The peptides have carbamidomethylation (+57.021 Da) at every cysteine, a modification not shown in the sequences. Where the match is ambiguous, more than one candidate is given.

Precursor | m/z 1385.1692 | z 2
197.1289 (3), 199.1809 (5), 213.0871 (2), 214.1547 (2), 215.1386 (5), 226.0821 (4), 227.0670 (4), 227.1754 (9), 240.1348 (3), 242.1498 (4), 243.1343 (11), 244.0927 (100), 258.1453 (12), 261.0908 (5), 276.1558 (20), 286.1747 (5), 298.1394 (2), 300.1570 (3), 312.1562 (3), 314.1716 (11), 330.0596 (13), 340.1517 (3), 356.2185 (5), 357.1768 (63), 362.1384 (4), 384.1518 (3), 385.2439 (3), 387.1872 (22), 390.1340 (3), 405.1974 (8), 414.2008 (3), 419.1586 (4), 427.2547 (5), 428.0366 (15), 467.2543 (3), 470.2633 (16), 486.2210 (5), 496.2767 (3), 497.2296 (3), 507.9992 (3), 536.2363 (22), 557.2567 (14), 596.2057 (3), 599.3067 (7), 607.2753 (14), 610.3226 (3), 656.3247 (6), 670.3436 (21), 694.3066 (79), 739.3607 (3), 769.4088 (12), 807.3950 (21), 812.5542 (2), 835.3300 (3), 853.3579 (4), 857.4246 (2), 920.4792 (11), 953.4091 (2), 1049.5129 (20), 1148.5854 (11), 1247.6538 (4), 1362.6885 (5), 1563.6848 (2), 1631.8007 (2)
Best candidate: DQIIEAVSAM(ox)SVM(ox)DVVELISAMEEK (99%)
Molecular formula: C116H197N27O44S3
Explained intensity: 83%
Backbone bonds with an ion: 17 of 24
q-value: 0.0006
Neutral mass: 2768.324 Da
Residues the ladder does not order: D1-Q2, S8-M13, E24-K25
Annotated peaks: 276.1558 is y2 +EK | 405.1974 is y3 +E | 536.2363 is y4 +M | 607.2753 is y5 +A | 694.3066 is y6 +S | 807.3950 is y7 +I | 920.4792 is y8 +L | 1049.5129 is y9 +E | 1148.5854 is y10 +V | 1247.6538 is y11 +V | 1362.6885 is y12 +D | 244.0927 is b2 +DQ | 357.1768 is b3 +I | 470.2633 is b4 +I | 599.3067 is b5 +E | 670.3436 is b6 +A | 769.4088 is b7 +V | 258.1453 is y2-H2O | 387.1872 is y3-H2O | 226.0821 is b2-H2O | 227.0670 is b2-NH3 | 340.1517 is b3-NH3 | 199.1809 is internal-II-CO | 214.1547 is internal-QI-CO | 215.1386 is internal-IE-CO | 227.1754 is internal-II | 242.1498 is internal-QI | 243.1343 is internal-IE | 261.0908 is internal-ME | 300.1570 is internal-EAV | 314.1716 is internal-IEA | 356.2185 is internal-IIE | 362.1384 is internal-VM(ox)D | 385.2439 is internal-LISA | 390.1340 is internal-MEE | 419.1586 is internal-SAME | 427.2547 is internal-IIEA

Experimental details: Runs appear to be phosphoproteomic analyses (HAMMOC phosphopeptide enrichment) of Klebsiella pneumoniae and a magA-related sample. Phosphopeptide enrichment by HAMMOC; proteomics LC-MS/MS processed with MaxQuant. The proteins were cleaved with trypsin.